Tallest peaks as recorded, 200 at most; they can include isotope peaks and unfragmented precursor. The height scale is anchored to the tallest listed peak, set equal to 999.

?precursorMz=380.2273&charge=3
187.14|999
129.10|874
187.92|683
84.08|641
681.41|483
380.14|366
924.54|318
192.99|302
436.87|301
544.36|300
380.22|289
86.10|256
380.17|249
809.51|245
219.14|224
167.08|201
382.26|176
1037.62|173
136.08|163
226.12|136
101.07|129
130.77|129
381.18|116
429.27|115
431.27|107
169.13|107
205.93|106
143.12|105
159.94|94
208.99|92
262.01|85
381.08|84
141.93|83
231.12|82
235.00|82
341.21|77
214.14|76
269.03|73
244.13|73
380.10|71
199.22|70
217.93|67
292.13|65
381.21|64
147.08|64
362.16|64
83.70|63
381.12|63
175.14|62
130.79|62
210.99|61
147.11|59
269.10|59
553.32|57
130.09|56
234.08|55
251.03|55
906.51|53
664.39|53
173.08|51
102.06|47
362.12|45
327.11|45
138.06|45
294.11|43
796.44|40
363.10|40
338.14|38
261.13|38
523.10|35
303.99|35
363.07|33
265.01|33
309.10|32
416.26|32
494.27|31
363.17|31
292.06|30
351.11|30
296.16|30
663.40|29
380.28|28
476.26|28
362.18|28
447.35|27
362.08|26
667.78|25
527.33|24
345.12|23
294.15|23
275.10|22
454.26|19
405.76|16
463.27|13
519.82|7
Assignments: 84.08 [imm(K-17)]; 86.10 [imm(L/I)]; 101.07 [imm(Q)]; 129.10 [y(1)-18]; 130.09 [y(1)-17]; 147.11 [y(1)]; 187.14 [a(2)]; 341.21 [y(5)^2]; 431.27 [y(3)]; 454.26 [y(7)-17^2]; 494.27 [internal LDKH]; 527.33 [y(4)-17]; 544.36 [y(4)]; 664.39 [y(5)-17]; 681.41 [y(5)]; 809.51 [y(6)]; 924.54 [y(7)]; 1037.62 [y(8)]
Suggested sequence: TLDKHLRQK (confidence 0.99)
Modified residues: none; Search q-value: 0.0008; Protein: Zinc finger protein 296 (ZNF296, Q8WUU4); Taxon: Homo sapiens; Neutral mass: 1137.660 Da; Order not shown by the fragments: R7-Q8

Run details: organism=Homo sapiens. Sample conditions: material: leukemic blasts; clinical group: acute myeloid leukemia; extract: MHC class I peptides. The peptides under study were measured in the absence of a protease digestion step. These spectra were measured on Q Exactive HF.